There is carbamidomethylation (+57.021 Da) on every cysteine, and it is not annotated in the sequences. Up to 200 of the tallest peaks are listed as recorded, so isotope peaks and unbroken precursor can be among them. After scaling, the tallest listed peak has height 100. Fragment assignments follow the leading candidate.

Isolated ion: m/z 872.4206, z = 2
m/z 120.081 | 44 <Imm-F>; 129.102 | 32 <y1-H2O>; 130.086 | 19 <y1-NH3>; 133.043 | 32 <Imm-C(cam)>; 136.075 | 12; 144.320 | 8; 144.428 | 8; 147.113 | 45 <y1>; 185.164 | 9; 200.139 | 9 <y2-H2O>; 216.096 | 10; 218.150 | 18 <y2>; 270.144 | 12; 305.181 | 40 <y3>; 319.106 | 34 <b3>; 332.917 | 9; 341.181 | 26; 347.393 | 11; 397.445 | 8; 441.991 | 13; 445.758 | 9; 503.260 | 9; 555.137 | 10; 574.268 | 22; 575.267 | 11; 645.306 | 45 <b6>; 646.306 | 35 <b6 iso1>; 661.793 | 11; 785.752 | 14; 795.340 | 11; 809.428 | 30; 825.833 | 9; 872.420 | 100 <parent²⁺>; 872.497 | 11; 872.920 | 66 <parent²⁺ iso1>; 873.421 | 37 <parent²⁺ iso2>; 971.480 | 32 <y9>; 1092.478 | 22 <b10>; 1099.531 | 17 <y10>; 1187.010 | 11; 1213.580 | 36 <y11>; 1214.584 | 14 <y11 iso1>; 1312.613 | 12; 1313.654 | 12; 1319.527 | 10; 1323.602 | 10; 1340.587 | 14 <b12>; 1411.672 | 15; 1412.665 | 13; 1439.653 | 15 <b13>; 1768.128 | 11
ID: TGCLVNQPAEFTVSAK + a sodium ion in place of a proton (+21.982 Da) (site open)
How sure: probable, 90%
Measured neutral mass: 1742.827 Da

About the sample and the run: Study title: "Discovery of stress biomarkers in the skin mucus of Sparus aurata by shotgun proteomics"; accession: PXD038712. The biological material was derived from Sparus aurata. Recorded for this sample: material: skin mucus; treatment: hypoxia. Protease used: trypsin. Instrument used: Q Exactive.